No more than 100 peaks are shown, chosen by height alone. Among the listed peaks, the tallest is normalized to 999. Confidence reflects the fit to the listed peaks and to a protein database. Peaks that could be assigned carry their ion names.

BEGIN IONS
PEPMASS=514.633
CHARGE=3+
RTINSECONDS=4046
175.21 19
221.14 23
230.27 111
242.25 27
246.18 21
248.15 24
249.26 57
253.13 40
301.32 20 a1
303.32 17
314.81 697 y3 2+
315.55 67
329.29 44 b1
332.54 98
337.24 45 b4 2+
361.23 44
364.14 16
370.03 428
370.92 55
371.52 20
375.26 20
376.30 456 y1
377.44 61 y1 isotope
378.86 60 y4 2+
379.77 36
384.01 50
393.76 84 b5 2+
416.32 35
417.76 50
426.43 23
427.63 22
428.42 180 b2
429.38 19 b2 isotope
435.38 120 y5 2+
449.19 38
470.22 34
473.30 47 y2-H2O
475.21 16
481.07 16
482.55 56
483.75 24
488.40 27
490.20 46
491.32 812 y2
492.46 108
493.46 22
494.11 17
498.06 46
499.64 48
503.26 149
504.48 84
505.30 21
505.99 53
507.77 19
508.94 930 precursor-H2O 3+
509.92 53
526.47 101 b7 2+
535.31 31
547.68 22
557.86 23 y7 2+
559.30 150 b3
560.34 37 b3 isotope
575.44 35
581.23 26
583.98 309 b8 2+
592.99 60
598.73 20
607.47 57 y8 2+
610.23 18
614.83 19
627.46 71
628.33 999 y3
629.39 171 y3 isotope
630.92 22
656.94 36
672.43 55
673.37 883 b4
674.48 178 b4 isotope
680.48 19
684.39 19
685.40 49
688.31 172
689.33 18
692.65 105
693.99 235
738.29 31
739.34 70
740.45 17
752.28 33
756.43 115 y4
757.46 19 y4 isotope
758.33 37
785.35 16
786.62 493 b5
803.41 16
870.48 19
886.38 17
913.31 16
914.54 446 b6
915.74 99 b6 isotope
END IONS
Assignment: [TMT6plex]-VVMNIQHDK[TMT6plex]
Match confidence: 99%
Mods: a TMT 6/10/11-plex tag on the N-terminus and a TMT 6/10/11-plex tag on K9
Chemical formula: C62[13C]8H118N16[15N]2O18S
Calculated mass: 1540.8801 Da
Bond coverage: 8 of 8
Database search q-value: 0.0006
Protein match: Pyruvate, phosphate dikinase (PPDK, A0SNX6)
Precursor neutral mass: 1540.877 Da
Order not shown by the fragments: none

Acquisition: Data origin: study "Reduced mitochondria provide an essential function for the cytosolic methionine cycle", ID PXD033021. The sample originates from Paratrimastix pyriformis. The sample: material: cells; tmt channels: differential centrifugation subcellular fractions (LOPIT). Enzymatic digestion was performed using trypsin. Instrument: Orbitrap Fusion (fragmentation by CID). Low-resolution MS/MS; allow 0.5 m/z on fragment masses.